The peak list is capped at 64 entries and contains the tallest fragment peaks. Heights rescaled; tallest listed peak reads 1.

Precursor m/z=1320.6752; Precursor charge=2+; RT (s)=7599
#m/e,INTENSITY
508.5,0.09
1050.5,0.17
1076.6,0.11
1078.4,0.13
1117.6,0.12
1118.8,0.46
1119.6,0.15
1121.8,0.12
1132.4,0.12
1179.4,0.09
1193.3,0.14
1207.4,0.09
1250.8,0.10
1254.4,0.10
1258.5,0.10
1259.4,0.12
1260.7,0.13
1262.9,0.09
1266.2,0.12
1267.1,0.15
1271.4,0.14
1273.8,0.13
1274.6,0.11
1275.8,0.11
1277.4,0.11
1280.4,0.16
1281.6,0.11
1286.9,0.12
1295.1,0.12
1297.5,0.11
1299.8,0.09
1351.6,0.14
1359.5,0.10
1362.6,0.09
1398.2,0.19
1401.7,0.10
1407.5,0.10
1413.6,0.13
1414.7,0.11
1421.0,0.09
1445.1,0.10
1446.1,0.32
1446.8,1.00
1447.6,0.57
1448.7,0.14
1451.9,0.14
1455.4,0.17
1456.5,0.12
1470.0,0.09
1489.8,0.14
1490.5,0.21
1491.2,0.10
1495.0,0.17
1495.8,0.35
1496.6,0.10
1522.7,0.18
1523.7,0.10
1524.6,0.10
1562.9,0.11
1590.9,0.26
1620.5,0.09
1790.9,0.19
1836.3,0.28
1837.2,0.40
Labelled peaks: [(508.5, "b2"), (1050.5, "b8"), (1076.6, "y7"), (1260.7, "y9"), (1362.6, "b12-H2O"), (1446.8, "y11"), (1447.6, "y11 M+1"), (1590.9, "y13")]
Match: (+229.16)-YDSAPATDGSGT(+27.99)ALGWTVAWK(+229.16), probability 20%; alternatively (+229.16)-YDSAPATDGS(+27.99)GTALGWTVAWK(+229.16), probability 10%; alternatively another sequence or form, probability 70%
Same sequence; the site is what is uncertain.
Precursor neutral mass: 2639.336 Da

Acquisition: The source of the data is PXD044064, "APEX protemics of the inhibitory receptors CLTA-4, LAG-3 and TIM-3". Sample organism: Mus musculus. The sample: strain: CL4 TCR transgenic BALB/c; material: CD8+ cytotoxic T cells; medium: IL-2 medium; extract: streptavidin pull-down of APEX2 biotinylated proteins. The sample was digested using trypsin. Instrument = Orbitrap Fusion; fragmentation = CID. The fragment scans are low resolution (about ±0.5 m/z).